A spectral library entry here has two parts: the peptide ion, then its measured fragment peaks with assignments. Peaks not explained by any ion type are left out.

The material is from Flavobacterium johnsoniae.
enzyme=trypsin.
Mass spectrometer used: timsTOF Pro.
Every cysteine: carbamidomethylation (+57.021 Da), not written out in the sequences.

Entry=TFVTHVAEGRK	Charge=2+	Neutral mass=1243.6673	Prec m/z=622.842
m/z | интенсивность | отнесение
----- | ----- | -----
249.123 | 4.39 | b2
303.215 | 2.56 | y2
398.724 | 10.52 | y7²⁺
431.229 | 1.56 | b4-H2O
543.291 | 3.70 | y5-NH3
560.316 | 13.85 | y5
568.293 | 5.49 | b5-H2O
614.335 | 8.83 | prec-NH3²⁺
659.385 | 17.52 | y6
667.357 | 1.56 | b6-H2O
685.375 | 6.22 | b6
778.435 | 1.65 | y7-H2O
796.444 | 6.82 | y7
897.493 | 9.15 | y8
1244.679 | 100.00 | prec
$$$$
Confidence: almost certain, 99%

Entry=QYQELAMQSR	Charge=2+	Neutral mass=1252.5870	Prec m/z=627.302
m/z | интенсивность | отнесение
----- | ----- | -----
260.106 | 7.74 | int MQ
264.134 | 9.09 | a2
292.130 | 33.89 | b2
353.192 | 6.85 | y6²⁺
390.208 | 10.10 | y3
402.181 | 10.54 | b3-H2O
403.162 | 39.38 | b3-NH3
420.183 | 6.40 | b3
472.735 | 8.86 | y8-H2O²⁺
503.236 | 4.71 | y4-H2O
521.248 | 35.34 | y4
531.219 | 5.72 | b4-H2O
532.203 | 68.66 | b4-NH3
534.256 | 3.59 | int YQEL
549.224 | 4.83 | b4
592.287 | 100.00 | y5
644.300 | 9.54 | b5-H2O
645.287 | 13.35 | b5-NH3
662.311 | 5.50 | b5
705.371 | 52.98 | y6
715.328 | 29.52 | b6-H2O
816.406 | 7.18 | y7-H2O
834.414 | 80.68 | y7
847.369 | 3.25 | b7-NH3
945.453 | 4.26 | y8-NH3
962.477 | 56.54 | y8
974.443 | 3.70 | b8-H2O
1079.502 | 3.14 | b9
1125.522 | 8.08 | y9
$$$$
Confidence: almost certain, 99%

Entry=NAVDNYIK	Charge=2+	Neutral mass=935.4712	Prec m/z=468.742
m/z | интенсивность | отнесение
----- | ----- | -----
260.198 | 31.59 | y2
329.145 | 41.14 | int VDN
367.196 | 14.50 | y6-H2O²⁺
423.259 | 12.34 | y3
537.305 | 25.32 | y4
652.323 | 34.64 | y5
660.271 | 5.63 | b6-NH3
751.395 | 100.00 | y6
804.441 | 8.44 | y7-H2O
822.427 | 11.69 | y7
$$$$
Confidence: almost certain, 99%

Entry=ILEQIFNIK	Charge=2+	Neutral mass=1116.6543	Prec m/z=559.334
m/z | интенсивность | отнесение
----- | ----- | -----
215.138 | 3.87 | int LE-CO
227.174 | 11.61 | b2
243.134 | 5.14 | int LE
353.181 | 10.20 | int LEQ-H2O
357.212 | 9.16 | y3-NH3
371.197 | 4.62 | int LEQ
374.241 | 16.00 | y3
446.255 | 10.05 | y7²⁺
493.793 | 6.56 | y8-H2O²⁺
494.285 | 5.66 | y8-NH3²⁺
504.288 | 5.73 | y4-NH3
521.311 | 32.76 | y4
550.330 | 5.06 | prec-H2O²⁺
597.360 | 8.71 | b5
634.395 | 18.69 | y5
744.440 | 4.91 | b6
745.425 | 8.94 | y6-NH3
762.450 | 20.25 | y6
891.493 | 100.00 | y7
987.538 | 8.71 | y8-NH3
1004.593 | 37.23 | y8
$$$$
Confidence: almost certain, 99%

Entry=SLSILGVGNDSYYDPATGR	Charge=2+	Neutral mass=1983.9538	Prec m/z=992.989
m/z | интенсивность | отнесение
----- | ----- | -----
383.231 | 5.10 | b4-H2O
401.242 | 27.66 | b4
496.310 | 11.68 | b5-H2O
501.277 | 61.33 | y5
553.333 | 20.13 | b6-H2O
571.337 | 4.03 | b6
670.415 | 23.75 | b7
727.426 | 4.97 | b8
736.324 | 7.25 | y14²⁺
892.937 | 21.07 | y17²⁺
1026.523 | 6.45 | b11-NH3
1029.463 | 5.37 | y9
1206.603 | 6.45 | b12
1315.553 | 19.19 | y12
1351.634 | 8.86 | b13-H2O
1984.967 | 100.00 | prec
$$$$
Confidence: almost certain, 99%

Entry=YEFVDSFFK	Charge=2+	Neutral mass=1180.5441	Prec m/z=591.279
m/z | интенсивность | отнесение
----- | ----- | -----
265.118 | 33.98 | a2
293.112 | 23.39 | b2
294.184 | 7.82 | y2
371.694 | 6.37 | y6²⁺
528.284 | 16.80 | y4
582.274 | 4.45 | prec-H2O²⁺
643.310 | 9.74 | y5
742.377 | 47.31 | y6
889.448 | 100.00 | y7
1001.473 | 4.06 | y8-NH3
1018.490 | 14.88 | y8
$$$$
Confidence: almost certain, 99%